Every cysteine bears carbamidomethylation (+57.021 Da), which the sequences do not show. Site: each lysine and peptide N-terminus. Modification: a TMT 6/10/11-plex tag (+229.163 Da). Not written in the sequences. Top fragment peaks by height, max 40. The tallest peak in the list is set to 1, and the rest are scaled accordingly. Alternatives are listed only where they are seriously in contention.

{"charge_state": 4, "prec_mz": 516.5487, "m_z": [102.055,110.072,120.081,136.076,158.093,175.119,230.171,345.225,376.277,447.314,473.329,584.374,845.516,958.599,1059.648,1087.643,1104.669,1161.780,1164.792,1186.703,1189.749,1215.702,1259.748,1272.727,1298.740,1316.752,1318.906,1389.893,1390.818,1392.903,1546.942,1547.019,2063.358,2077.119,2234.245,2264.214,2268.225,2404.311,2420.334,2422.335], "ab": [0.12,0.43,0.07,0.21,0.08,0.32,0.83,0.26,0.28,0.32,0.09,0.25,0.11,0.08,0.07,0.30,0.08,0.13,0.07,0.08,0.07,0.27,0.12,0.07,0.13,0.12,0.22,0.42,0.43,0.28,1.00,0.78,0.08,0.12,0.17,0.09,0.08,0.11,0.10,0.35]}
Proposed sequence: KEELEQTYHAK
Chance of being right: 99%
Formula: C84[13C]12H154N19[15N]3O27; Monoisotopic mass: 2062.1667 Da; Explained intensity: 38%; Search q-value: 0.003; Taxon: Homo sapiens; Measured neutral mass: 2062.166 Da; Cleavage: one end was not made by the enzyme; Residues whose order the peaks leave open: K1-E3
Ions assigned: 102.055: imm E, 110.072: imm H, 136.076: imm Y, 230.171: intact tag, 376.277: y1, 447.314: y2, 584.374: y3, 845.516: b3, 958.599: b4, 1059.648: a5, 1087.643: b5, 1215.702: b6, 1298.740: b7-H2O, 1316.752: b7

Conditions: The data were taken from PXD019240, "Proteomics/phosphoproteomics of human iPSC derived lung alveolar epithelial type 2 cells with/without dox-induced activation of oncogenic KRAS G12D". Organism(s): Homo sapiens. Digested with trypsin. Instrument used: Q Exactive HF-X. Note that fragments of known charge are reported as if singly charged.